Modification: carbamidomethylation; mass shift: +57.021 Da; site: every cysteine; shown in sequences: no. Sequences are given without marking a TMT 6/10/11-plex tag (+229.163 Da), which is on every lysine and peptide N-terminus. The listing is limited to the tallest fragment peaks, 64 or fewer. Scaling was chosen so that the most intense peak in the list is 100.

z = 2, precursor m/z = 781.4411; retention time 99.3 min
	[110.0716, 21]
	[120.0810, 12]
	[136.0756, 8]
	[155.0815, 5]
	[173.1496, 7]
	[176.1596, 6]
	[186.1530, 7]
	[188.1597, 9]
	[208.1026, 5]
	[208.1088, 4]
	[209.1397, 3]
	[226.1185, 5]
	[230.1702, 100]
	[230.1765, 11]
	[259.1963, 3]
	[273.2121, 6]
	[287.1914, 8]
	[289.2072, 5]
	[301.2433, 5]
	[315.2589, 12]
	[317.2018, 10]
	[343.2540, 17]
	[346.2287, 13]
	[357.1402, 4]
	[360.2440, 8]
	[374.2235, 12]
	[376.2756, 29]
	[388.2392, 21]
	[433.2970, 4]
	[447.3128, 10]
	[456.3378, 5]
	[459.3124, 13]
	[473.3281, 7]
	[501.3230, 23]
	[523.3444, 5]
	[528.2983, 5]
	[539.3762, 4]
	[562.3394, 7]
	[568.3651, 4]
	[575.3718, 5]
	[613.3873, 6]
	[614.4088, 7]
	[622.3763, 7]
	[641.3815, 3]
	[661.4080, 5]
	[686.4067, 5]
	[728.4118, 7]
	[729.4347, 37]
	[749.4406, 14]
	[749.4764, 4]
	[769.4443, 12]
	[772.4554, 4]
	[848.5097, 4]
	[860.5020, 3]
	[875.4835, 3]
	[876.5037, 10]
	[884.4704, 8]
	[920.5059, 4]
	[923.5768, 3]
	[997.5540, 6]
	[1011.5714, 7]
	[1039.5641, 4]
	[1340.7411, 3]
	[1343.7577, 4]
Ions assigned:
120.0810: imm. F
136.0756: imm. Y
230.1702: tag ion
289.2072: a1
317.2018: b1
360.2440: a2
376.2756: y1
388.2392: b2
459.3124: y2-CH4SO
473.3281: a3
501.3230: b3
614.4088: b4
622.3763: y3-CH4SO
729.4347: b5
749.4406: parent-CH4SO 2+
769.4443: y4-CH4SO
848.5097: a6
876.5037: b6
884.4704: y5-CH4SO
997.5540: y6-CH4SO
1011.5714: a7
1039.5641: b7
Proposed peptide: SALLDFYM[Oxidation]K, very high
Error: +3.1 ppm
Protein's organism: Homo sapiens
Neutral mass: 1560.868 Da
Residues the ladder does not order: none

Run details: The specimen is from Homo sapiens. Sample conditions: run type: fraction series; material: cells; fraction: 7. Protease: trypsin. Data were collected with HCD fragmentation on Q Exactive HF.